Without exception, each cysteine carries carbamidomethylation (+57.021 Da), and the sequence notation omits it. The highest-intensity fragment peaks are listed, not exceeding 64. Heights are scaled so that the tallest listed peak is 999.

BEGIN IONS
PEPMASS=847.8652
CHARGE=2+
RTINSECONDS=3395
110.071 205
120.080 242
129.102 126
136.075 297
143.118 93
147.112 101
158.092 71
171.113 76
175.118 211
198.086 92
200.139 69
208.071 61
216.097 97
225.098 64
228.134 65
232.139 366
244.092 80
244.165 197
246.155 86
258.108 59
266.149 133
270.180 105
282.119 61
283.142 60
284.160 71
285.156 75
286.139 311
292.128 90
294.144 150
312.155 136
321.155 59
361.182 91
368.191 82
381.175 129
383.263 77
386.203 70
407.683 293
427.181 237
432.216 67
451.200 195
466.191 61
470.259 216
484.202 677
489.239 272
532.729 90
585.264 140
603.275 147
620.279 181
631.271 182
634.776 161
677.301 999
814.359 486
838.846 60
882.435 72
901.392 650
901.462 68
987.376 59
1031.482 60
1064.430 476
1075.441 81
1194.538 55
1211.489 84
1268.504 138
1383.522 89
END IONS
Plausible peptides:
#1 [Gln->pyro-Glu]-QSLDGFYSHGMGAEGR (99%)
Modified residues: cyclisation to pyroglutamate on the N-terminus | Precursor error: +0.2 ppm | Share of listed intensity explained: 67% | Cleavages seen: 13 of 15 | Residues whose order the peaks leave open: Q1-L3
Fragment annotation: y7 at 677.301 | b5 at 484.202 | y9 at 901.392 | y8 at 814.359 | y2 at 232.139 | internal LDG at 286.139 | imm. Y at 136.075 | y8 2+ at 407.683 | y5 at 489.239 | imm. F at 120.080 | b4 at 427.181 | y1 at 175.118 | imm. H at 110.071 | y9 2+ at 451.200 | b6 at 631.271 | y6 at 620.279 | y12 2+ at 634.776 | b3-H2O at 294.144 | a6 at 603.275 | b3 at 312.155 | y3 at 361.182 | y10 2+ at 532.729 | b10 at 1075.441 | y1-NH3 at 158.092 | a3 at 284.160 | y4 at 432.216 | internal SH at 225.098 | b5-H2O at 466.191 | internal SHG at 282.119 | internal GAE at 258.108

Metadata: Sample source (organism): Homo sapiens. Experimental condition: clinical group: histologically normal; time: adult; material: CD8+ T cells; extract: basic reversed-phase peptide fractionation; method: basic reversed-phase fractionation, LTQ Orbitrap Elite; fraction: 12. Proteins were proteolysed with trypsin. Precursor fragmentation: HCD.